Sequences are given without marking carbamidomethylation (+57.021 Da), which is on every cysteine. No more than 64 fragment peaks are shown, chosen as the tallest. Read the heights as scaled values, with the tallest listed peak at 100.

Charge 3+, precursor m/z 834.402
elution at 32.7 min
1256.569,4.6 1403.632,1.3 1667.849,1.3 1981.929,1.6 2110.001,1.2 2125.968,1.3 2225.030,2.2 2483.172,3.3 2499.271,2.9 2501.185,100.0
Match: YIDKSYIQSFPNQ[+0.9840]GHTMNASAK, 30% or YIDKSYIQSFPNQGHTMN[+0.9840]ASAK, 30% or YIDKSYIQSFPN[+0.9840]QGHTMNASAK, 25%
Same sequence; the site is what is uncertain.
Observed mass: 2500.184 Da
Annotation, assuming the first:
* 1256.57 = y12
* 1403.63 = y13 +F
* 2110.00 = y19
* 2225.03 = y20 +D
* 2125.97 = b18
* 2501.19 = precursor

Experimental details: The sample originates from Chryseobacterium nematophagum. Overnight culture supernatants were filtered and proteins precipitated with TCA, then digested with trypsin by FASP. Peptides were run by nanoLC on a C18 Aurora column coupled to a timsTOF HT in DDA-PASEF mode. Proteins were cut into peptides with trypsin. The measurements were made on timsTOF HT.